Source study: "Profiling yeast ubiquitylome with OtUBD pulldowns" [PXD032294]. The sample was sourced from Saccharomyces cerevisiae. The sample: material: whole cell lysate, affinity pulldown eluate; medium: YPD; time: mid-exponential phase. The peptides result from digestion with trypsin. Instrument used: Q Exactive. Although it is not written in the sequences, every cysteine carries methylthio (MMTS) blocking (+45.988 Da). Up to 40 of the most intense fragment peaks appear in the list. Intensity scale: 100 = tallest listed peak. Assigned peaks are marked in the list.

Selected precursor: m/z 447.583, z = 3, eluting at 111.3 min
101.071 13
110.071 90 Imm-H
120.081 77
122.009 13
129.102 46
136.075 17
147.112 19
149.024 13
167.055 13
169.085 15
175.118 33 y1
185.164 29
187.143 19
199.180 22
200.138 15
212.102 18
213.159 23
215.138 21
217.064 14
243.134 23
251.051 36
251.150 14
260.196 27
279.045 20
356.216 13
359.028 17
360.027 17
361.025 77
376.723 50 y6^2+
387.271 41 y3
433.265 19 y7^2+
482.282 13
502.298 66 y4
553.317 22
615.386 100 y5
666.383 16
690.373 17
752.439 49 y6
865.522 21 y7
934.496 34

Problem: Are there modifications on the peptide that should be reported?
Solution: Yes, as follows: oxidation on M1.

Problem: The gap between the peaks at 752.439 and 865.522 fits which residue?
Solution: Peak-to-peak difference 113.083; matches leucine or isoleucine (L/I), residue mass 113.084.

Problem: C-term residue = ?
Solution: R = arginine.

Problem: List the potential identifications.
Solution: M(+15.99)NTLLHLDVIR [99%]

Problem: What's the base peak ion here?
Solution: The peak at m/z 615.386 is the ion y5, which here means the last 5 residues (LDVIR), charge 1+.

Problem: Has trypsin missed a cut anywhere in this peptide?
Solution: No site was missed.

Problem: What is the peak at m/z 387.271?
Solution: Ion: y3. m/z: 387.271. Corresponds to the last 3 residues (VIR), charge 1+.